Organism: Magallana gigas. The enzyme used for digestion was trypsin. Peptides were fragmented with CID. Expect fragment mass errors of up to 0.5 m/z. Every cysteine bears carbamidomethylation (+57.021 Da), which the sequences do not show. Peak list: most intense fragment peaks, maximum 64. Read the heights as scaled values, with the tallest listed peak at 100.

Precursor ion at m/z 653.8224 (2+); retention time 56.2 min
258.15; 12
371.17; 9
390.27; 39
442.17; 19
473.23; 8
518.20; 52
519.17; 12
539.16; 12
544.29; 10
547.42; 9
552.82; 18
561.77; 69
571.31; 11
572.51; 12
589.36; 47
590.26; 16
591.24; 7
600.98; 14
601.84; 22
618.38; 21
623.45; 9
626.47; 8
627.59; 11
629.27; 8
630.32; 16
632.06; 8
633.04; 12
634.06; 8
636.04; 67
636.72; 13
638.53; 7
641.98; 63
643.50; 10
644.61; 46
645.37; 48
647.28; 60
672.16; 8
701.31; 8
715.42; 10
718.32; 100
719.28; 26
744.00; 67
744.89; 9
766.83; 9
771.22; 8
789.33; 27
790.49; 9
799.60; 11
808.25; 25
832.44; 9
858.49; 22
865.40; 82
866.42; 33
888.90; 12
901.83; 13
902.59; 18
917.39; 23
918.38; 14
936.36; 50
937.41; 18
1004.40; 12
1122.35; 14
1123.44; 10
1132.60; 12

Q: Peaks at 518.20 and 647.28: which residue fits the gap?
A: The residue matching the gap of 129.08 is glutamate (E), residue mass 129.04.

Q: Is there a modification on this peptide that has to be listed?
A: No, none.

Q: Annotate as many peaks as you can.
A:
mz,ion
390.27,y3
518.20,y4
647.28,y5
718.32,y6
865.40,y7
936.36,y8
1122.35,y10
561.77,y10^2
618.38,y11^2
371.17,b4
442.17,b5
589.36,b6
789.33,b8
917.39,b9
1004.40,b10
1132.60,b11
629.27,y5-18
701.31,y6-17
571.31,b6-18
644.61,precursor-18^2
519.17,y4 isotope
590.26,b6 isotope
719.28,y6 isotope
790.49,b8 isotope
866.42,y7 isotope
937.41,y8 isotope
1123.44,y10 isotope

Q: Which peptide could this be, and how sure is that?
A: ALGEAFAEQSQR
Confidence: 99%